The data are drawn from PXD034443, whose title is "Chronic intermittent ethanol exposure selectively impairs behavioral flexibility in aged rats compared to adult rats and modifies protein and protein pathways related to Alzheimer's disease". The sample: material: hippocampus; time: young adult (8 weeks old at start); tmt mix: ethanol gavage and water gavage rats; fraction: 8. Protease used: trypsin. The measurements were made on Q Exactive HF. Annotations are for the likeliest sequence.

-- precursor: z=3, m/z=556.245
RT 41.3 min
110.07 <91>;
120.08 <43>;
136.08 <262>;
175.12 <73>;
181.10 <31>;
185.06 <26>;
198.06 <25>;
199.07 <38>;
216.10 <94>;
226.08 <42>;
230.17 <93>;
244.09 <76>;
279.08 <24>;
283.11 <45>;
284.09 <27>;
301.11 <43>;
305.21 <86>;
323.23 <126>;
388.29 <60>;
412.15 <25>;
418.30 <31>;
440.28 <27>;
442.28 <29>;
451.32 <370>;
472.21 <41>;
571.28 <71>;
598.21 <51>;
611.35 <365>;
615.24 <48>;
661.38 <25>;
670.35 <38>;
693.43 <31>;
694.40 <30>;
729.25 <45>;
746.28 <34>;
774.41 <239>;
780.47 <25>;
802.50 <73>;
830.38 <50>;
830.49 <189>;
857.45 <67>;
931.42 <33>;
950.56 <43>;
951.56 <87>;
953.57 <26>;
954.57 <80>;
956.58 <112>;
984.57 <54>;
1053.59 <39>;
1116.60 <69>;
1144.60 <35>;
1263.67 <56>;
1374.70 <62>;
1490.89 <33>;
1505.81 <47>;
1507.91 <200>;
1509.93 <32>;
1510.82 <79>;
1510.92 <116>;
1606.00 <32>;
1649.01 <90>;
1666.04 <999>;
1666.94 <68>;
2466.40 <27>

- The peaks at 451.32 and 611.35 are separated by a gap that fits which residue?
  The step is 160.03; cysteine (C) with carbamidomethylation has residue mass 160.03 and matches it.

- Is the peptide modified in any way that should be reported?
  Yes, it bears oxidation on M8, carbamidomethylation on C10 and a TMTpro tag on K11.

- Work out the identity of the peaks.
  451.32 = y1 +K(tmtpro), 611.35 = y2 +C(cam), 774.41 = y3 +Y, 244.09 = b2 +NE, 301.11 = b3 +G, 615.24 = b6 +QDA, 746.28 = b7 +M, 857.45 = y4-CH4SO, 226.08 = b2-H2O, 284.09 = b3-NH3, 412.15 = b4-NH3, 598.21 = b6-NH3, 729.25 = b7-NH3, 216.10 = a2, 136.08 = Imm-Y, 305.21 = whole tag

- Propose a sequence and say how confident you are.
  NEGQDAMM(ox)YC(cam)K(tmtpro) (98%)

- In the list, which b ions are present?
  b2, b3, b6 and b7.